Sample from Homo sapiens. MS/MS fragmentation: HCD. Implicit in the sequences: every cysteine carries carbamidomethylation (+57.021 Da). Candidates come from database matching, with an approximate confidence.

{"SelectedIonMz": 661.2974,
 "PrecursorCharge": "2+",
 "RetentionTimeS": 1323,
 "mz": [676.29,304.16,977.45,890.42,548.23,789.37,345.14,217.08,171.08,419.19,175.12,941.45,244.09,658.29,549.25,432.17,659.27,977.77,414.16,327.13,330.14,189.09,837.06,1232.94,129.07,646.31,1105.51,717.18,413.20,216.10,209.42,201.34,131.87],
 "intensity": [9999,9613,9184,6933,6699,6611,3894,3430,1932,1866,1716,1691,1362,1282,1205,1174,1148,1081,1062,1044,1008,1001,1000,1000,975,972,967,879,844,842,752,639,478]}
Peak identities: 175.12 = y1; 304.16 = y2; 419.19 = y3; 548.23 = y4; 676.29 = y5; 789.37 = y6; 890.42 = y7; 977.45 = y8; 1105.51 = y9; 217.08 = b2; 345.14 = b3; 432.17 = b4; 646.31 = b6; 658.29 = y5-H2O; 659.27 = y5-NH3; 330.14 = y5-NH3++; 327.13 = b3-H2O; 414.16 = b4-H2O; 189.09 = a2; 216.10 = internal QS; 244.09 = internal DQ
Suggested sequence: TDQSTLQEDER [very strong]
Modified residues: none | Molecular formula: C51H84N16O25 | Calculated monoisotopic mass: 1320.5794 Da | Protein match: Receptor-type tyrosine-protein phosphatase U (PTPRU, Q92729) | Neutral mass: 1320.580 Da | Residues whose order the peaks leave open: T1-D2